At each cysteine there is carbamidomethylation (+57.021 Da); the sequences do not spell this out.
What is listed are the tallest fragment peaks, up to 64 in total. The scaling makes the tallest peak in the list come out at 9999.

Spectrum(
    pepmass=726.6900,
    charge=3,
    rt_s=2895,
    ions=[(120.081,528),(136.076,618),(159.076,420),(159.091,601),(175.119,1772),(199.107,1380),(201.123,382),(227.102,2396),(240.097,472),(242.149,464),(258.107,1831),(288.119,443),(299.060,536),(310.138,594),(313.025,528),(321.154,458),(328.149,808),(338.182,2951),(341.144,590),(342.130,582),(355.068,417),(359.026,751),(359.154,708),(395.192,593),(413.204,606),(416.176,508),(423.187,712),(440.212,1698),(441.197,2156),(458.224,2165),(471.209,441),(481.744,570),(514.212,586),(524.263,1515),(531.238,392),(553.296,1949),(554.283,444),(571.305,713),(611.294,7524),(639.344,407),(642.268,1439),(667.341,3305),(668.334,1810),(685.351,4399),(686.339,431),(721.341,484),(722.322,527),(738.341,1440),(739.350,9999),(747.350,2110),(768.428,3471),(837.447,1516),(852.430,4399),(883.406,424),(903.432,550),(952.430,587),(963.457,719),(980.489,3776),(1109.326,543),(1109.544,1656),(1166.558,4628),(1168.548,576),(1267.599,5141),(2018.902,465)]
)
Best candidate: QETVINPETGEQIQSWYR [probable, 90%]
Modifications: none
Elemental formula: C95H144N26O33
Monoisotopic mass: 2177.0389 Da
Precursor mass error: +4.2 ppm
Share of listed intensity explained: 85%
Backbone bonds with an ion: 15 of 17
Protein's organism: Homo sapiens
Precursor neutral mass: 2177.048 Da
What each peak is:
* 136.076 = imm. Y
* 159.076 = int TG
* 159.091 = imm. W
* 175.119 = y1
* 199.107 = int PE-CO
* 201.123 = int TV
* 227.102 = int PE
* 240.097 = b2-H2O
* 242.149 = int QI
* 258.107 = b2
* 288.119 = int ETG
* 310.138 = int PET-H2O
* 321.154 = y2-NH3
* 328.149 = int PET
* 338.182 = y2
* 341.144 = b3-H2O
* 342.130 = b3-NH3
* 359.154 = b3
* 416.176 = int TGEQ
* 440.212 = b4-H2O
* 441.197 = b4-NH3
* 458.224 = b4
* 481.744 = y7-H2O++
* 514.212 = int PETGE
* 524.263 = y3
* 553.296 = b5-H2O
* 554.283 = b5-NH3
* 571.305 = b5
* 611.294 = y4
* 642.268 = int PETGEQ
* 667.341 = b6-H2O
* 668.334 = b6-NH3
* 685.351 = b6
* 721.341 = y5-H2O
* 722.322 = y5-NH3
* 738.341 = y12-H2O++
* 739.350 = y5
* 747.350 = y12++
* 852.430 = y6
* 963.457 = y7-NH3
* 980.489 = y7
* 1109.544 = y8
* 1166.558 = y9
* 1267.599 = y10

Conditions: Organism of origin: Homo sapiens. Fragment ions were generated by HCD.